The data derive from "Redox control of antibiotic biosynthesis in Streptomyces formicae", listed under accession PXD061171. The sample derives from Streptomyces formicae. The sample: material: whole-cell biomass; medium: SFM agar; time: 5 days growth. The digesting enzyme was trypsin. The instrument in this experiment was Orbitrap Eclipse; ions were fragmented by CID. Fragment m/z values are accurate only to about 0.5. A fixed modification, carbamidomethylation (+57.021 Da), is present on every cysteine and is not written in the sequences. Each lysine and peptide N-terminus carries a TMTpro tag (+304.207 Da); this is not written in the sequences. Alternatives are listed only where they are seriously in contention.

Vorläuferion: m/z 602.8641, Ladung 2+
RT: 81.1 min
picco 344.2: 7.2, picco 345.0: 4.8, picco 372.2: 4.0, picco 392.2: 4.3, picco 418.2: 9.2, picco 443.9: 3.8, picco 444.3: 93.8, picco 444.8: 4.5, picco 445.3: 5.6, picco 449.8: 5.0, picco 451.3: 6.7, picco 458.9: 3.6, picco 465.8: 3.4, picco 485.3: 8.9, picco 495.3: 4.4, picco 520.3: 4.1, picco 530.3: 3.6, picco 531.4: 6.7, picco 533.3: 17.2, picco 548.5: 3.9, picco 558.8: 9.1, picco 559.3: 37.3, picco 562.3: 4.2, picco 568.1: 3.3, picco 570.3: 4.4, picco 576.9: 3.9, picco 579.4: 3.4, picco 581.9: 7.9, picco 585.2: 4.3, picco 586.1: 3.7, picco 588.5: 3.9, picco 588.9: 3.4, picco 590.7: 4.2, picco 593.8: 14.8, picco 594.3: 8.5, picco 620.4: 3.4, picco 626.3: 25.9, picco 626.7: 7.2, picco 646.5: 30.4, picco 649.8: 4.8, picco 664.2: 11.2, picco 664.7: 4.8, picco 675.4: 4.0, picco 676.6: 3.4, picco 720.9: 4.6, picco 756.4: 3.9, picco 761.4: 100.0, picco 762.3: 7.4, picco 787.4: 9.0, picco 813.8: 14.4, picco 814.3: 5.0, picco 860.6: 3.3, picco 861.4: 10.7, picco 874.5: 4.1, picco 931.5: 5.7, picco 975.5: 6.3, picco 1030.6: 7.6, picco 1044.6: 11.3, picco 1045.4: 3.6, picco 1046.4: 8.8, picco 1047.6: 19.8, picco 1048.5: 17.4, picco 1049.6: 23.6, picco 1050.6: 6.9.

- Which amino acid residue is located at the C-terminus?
  Arginine, symbol R.

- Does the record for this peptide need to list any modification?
  Modifications to report: none.

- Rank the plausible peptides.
  1. ILDDLGVR [almost certain]

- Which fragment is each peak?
  444.3	y4
559.3	y5
787.4	y7
418.2	b1
531.4	b2
646.5	b3
761.4	b4
874.5	b5
931.5	b6
1030.6	b7
593.8	precursor-H2O 2+
762.3	b4 isotope

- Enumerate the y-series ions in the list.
  y4, y5 and y7.

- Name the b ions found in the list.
  b1, b2, b3, b4, b5, b6 and b7.